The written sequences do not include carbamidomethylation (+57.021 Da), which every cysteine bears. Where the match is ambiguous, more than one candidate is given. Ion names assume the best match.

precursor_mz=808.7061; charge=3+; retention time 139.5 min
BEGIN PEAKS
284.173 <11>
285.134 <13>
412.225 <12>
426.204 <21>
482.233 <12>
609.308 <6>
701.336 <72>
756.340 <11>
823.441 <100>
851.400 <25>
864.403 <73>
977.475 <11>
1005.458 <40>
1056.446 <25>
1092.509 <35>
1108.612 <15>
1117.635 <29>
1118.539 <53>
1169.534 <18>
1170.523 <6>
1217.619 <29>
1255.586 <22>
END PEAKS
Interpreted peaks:
mz,ion
284.173,y2
285.134,b2
701.336,y7
756.340,b7
864.403,y8
977.475,y9
1056.446,b10
1092.509,y10
1169.534,b11
1255.586,y11
Sequence: FHGQNTANGELYDLYGMSAAHK
Estimated confidence: 0.90
Monoisotopic mass: 2423.0964 Da | Intensity explained: 46% | Source protein: Endolytic peptidoglycan transglycosylase RlpA (rlpA, Q88DM1) | Taxon: Pseudomonas putida | Neutral mass: 2423.096 Da

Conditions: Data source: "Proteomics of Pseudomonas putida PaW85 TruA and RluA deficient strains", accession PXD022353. The sample comes from Pseudomonas putida KT2440. Experimental condition: strain: PaW85 (KT2440 isogenic); material: whole cells; genotype: rluA deletion; medium: M9 glucose + casamino acids; time: mid-log phase. Peptides were generated by digestion with trypsin. The peptides were measured on LTQ Orbitrap XL.